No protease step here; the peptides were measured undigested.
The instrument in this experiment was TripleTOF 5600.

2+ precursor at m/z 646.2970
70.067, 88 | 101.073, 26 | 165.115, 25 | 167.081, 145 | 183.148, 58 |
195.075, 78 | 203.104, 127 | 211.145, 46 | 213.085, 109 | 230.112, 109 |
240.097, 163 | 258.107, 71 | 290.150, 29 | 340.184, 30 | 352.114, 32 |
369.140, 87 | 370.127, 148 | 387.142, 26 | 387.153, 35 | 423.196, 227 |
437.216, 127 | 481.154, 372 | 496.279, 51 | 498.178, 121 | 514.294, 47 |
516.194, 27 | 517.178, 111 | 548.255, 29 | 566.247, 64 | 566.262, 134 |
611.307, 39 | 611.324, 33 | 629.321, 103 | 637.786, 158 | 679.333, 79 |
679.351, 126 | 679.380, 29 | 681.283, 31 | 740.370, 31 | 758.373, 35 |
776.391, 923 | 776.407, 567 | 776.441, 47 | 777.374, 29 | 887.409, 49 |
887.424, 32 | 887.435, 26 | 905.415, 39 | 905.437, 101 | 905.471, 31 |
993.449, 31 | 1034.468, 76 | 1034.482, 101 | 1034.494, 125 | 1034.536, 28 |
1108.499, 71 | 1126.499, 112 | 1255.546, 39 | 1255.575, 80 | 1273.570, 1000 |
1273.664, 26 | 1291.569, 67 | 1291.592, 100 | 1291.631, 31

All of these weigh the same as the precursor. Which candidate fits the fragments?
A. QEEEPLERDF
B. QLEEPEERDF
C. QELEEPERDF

A = QEEEPLERDF. Count of matched b and y ions: 10 for A, 3 for B and 5 for C.

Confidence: high
Fragment annotation:
imm P: 70.067
a2: 230.112
b2-H2O: 240.097
b2: 258.107
int. EPL: 340.184
b3-H2O: 369.140
b3-NH3: 370.127
b3: 387.153
y3: 437.216
b4-H2O: 498.178
b4: 516.194
y4-H2O: 548.255
y4: 566.262
prec-NH3++: 637.786
y5: 679.333
y6-H2O: 758.373
y6: 776.391
y7-H2O: 887.424
y7: 905.437
b8-H2O: 993.449
y8: 1034.482
b9-H2O: 1108.499
b9: 1126.499